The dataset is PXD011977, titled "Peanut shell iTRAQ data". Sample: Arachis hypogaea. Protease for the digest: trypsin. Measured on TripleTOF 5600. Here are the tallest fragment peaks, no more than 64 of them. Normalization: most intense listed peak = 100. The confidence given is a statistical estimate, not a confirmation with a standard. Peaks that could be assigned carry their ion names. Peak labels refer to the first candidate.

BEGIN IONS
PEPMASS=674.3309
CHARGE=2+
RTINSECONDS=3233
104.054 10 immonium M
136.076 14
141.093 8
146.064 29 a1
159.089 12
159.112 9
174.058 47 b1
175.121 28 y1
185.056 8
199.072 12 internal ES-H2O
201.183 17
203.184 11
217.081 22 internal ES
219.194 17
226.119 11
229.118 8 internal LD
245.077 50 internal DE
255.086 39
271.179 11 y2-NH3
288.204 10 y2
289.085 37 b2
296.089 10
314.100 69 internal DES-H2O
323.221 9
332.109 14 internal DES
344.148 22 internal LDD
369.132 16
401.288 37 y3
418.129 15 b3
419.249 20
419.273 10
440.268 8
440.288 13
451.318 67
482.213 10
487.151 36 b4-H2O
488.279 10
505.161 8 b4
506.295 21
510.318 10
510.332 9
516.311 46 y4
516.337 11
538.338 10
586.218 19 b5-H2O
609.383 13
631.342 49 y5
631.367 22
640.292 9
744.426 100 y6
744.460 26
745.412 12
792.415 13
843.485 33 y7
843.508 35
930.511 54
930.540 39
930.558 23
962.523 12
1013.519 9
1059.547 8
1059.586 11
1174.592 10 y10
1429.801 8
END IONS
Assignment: [+42.0106]-MDESVLDDIIR
Confidence: confident, 99%
Also possible: n/a
Molecular formula: C56H94N14O22S | Precursor mass error: +6.3 ppm | Backbone bonds with an ion: 10 of 10 | Stretches of unproven order: none